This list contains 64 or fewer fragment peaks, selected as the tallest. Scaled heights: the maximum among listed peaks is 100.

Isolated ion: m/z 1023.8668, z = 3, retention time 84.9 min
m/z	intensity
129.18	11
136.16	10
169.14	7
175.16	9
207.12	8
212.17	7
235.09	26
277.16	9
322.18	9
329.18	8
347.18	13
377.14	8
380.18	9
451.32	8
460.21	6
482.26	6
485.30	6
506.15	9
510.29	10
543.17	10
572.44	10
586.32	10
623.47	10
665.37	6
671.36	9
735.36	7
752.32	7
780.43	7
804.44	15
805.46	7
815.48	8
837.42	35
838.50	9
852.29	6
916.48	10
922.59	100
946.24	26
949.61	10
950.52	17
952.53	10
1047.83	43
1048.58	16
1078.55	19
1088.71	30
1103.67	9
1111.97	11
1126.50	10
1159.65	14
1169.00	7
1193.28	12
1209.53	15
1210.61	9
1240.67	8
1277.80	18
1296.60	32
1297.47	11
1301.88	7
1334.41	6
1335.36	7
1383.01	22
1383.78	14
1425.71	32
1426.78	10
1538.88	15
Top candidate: AYAPGGPAYQPVVEAFGTDILHKDGIINR, 90%
Molecular formula: C140H213N37O41
Mass error: +2.1 ppm
Share of listed intensity explained: 43%
Bond coverage: 12 of 28
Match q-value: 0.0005
Stretches of unproven order: A1-Y2, G6-A8, P11-V12, V13-L21, K23-D24, G25-N28
Ions assigned: 175.16 y1, 572.44 y5, 815.48 y7, 952.53 y8, 949.61 y17^2, 1047.83 y19^2, 1111.97 y20^2, 1193.28 y21^2, 1334.41 y25^2, 1383.01 y26^2, 922.59 y26^3, 235.09 b2, 460.21 b5, 1048.58 y9-NH3, 1296.60 y24-H2O^2, 1240.67 b24-H2O^2, 207.12 a2, 586.32 a7, 946.24 y27^3 or b19^2, 136.16 Imm-Y

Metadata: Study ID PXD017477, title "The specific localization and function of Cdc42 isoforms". Material from Homo sapiens was analysed. Recorded for this sample: strain: HEK; material: cell lysate; extract: GFP-Trap immunoprecipitation, on-bead trypsin/LysC digest; time: 2 days after transfection. Digest: trypsin. Peptides were fragmented with HCD and the spectra were recorded on Orbitrap Fusion. Fragment tolerance: 0.5 m/z.